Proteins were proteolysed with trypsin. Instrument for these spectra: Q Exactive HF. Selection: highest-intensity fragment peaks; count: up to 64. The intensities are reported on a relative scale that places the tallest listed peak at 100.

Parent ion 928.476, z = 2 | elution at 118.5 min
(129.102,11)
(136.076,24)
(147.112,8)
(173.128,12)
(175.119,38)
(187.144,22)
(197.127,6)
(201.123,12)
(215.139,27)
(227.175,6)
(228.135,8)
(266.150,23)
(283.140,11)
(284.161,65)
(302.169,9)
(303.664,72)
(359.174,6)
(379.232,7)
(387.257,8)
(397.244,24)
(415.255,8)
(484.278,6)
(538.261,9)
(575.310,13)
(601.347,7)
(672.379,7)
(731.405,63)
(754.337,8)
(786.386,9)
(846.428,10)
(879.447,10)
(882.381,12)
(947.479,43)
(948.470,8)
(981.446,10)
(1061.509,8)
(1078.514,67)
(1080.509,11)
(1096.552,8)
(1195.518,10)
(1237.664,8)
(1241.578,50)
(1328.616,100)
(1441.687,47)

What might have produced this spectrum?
{"LTSILSYMTDGVLATDR": 0.99}

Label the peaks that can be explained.
136.076 imm(Y)
173.128 int(SI-CO)
175.119 y1
187.144 a2
197.127 b2-H2O
201.123 int(SI)
215.139 b2
227.175 int(IL)
284.161 b3-H2O
302.169 b3
387.257 a4
397.244 b4-H2O
415.255 b4
575.310 y5
731.405 y7
846.428 y8
947.479 y9
1078.514 y10
1241.578 y11
1328.616 y12
1441.687 y13

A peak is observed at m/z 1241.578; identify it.
The peak at m/z 1241.578 is assigned to y11, which represents the last 11 residues (YMTDGVLATDR), charge 1+.